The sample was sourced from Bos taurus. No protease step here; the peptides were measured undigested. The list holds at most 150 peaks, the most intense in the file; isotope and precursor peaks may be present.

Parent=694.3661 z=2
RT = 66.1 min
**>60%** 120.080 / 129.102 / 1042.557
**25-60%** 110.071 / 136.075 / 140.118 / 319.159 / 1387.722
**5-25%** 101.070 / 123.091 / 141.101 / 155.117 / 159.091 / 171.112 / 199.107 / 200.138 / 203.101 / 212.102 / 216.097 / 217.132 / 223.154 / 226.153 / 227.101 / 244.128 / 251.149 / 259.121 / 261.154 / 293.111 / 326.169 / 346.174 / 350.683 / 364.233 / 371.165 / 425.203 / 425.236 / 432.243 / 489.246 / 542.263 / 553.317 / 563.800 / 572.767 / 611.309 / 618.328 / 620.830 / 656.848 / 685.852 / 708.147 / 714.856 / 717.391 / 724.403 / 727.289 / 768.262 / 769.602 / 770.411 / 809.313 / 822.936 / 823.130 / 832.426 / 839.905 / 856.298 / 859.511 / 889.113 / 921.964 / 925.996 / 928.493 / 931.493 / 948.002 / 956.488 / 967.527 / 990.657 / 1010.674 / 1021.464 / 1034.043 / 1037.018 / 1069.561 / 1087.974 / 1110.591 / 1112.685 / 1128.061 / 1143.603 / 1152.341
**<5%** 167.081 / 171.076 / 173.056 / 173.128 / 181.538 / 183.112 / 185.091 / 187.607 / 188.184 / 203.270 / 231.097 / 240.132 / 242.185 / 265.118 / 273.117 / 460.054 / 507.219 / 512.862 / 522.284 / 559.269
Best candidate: FPTPEVVWLKDG
Assignment confidence: confident, 99%
Mods: none; Elemental formula: C67H98N14O18; Monoisotopic mass: 1386.7184 Da; Precursor mass error: -0.5 ppm; Explained intensity: 36%; Bond coverage: 8 of 11; Protein: Vascular endothelial growth factor receptor 1 (FLT1, A0AAA9SN20); Protein positions: 493-504; Observed mass: 1386.718 Da
Annotation: 319.159 [y3]; 432.243 [y4]; 618.328 [y5]; 717.391 [y6]; 1042.557 [y9]; 1143.603 [y10]; 620.830 [y11++]; 346.174 [b3]; 770.411 [b7]; 956.488 [b8]; 1069.561 [b9]; 656.848 [b11++]; 173.056 [y2-H2O]; 350.683 [y6-NH3++]; 563.800 [y10-NH3++]; 217.132 [a2]; 928.493 [a8]; 685.852 [prec-NH3++]; 1387.722 [prec]; 326.169 [int PEV]; 425.203 [int PTPE]; 425.236 [int PEVV]; 724.403 [int PEVVWL]; 120.080 [immonium F]; 159.091 [immonium W]